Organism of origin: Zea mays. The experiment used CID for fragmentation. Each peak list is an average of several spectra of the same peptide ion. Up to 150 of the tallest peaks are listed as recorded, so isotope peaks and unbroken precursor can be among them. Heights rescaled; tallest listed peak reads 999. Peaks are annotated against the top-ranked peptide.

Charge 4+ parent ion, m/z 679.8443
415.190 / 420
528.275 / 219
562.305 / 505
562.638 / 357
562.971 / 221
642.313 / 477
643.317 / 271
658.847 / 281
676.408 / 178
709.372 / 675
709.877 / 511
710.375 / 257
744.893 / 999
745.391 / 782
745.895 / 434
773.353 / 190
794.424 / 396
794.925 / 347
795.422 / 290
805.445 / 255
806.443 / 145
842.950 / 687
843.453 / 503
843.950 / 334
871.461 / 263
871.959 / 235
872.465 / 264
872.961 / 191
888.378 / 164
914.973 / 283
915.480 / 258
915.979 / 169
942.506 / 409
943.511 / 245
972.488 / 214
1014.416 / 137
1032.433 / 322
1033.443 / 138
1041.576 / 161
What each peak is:
415.190 → b3+
528.275 → b4+
562.305 → y14+++
562.638 → y14+++ iso1
562.971 → y14+++ iso2
642.313 → b5+
643.317 → b5+ iso1
658.847 → y10++
676.408 → y5+
709.372 → y11++
709.877 → y11++ iso1
710.375 → y11++ iso2
744.893 → y12++
745.391 → y12++ iso1
745.895 → y12++ iso2
773.353 → b6+
794.424 → y13++
794.925 → y13++ iso1
795.422 → y13++ iso2
805.445 → y6+
806.443 → y6+ iso1
842.950 → y14++
843.453 → y14++ iso1
843.950 → y14++ iso2
871.461 → y15++
871.959 → y15++ iso1
872.465 → y15++ iso2
872.961 → y15++ iso3
888.378 → b7+
914.973 → y16++
915.480 → y16++ iso1
915.979 → y16++ iso2
942.506 → y7+
943.511 → y7+ iso1
972.488 → y17++
1014.416 → b9-H2O+
1032.433 → b9+
1033.443 → b9+ iso1
1041.576 → y8+
Candidates, best first:
  LWDLNMDSGPVATFQVHEYLRPK | very strong
Modified residues: none
Monoisotopic mass: 2715.3479 Da
Residues the ladder does not order: L1-D3, F14-Q15, Y19-K23